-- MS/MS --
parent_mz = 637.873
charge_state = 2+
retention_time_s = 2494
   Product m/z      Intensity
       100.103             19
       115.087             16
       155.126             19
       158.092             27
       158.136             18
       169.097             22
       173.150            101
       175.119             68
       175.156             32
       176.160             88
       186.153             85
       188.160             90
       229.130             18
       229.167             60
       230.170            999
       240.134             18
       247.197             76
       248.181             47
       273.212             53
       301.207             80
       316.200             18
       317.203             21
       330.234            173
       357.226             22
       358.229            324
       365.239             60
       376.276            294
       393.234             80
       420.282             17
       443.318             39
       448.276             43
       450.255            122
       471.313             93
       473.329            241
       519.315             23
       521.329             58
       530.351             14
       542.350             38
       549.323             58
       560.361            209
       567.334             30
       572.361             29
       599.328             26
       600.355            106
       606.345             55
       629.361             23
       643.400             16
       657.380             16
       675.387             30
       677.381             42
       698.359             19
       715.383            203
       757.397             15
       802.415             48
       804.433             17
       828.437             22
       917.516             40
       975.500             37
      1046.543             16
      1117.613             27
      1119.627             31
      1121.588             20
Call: (+229.16)-QLEDSPK(+229.16)
Estimated probability: 99%
Mods: a TMT 6/10/11-plex tag on the N-terminus and a TMT 6/10/11-plex tag on K7; Elemental formula: C50[13C]8H97N11[15N]2O18; Monoisotopic mass: 1273.7284 Da; Bond coverage: 6 of 6; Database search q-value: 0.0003
Peak identities: 230.170 is intact tag, 330.234 is a1, 358.229 is b1, 376.276 is y1, 443.318 is a2, 450.255 is y6-H2O++, 471.313 is b2, 473.329 is y2, 542.350 is y3-H2O, 560.361 is y3, 572.361 is a3, 600.355 is b3, 629.361 is p-NH3++, 657.380 is y4-H2O, 675.387 is y4, 698.359 is b4-NH3, 715.383 is b4, 802.415 is b5, 804.433 is y5, 917.516 is y6

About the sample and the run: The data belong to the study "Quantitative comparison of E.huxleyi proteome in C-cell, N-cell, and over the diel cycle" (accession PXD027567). The biological material was derived from Emiliania huxleyi. Digestion of the proteins employed trypsin. Fragmentation: HCD; instrument: Q Exactive HF.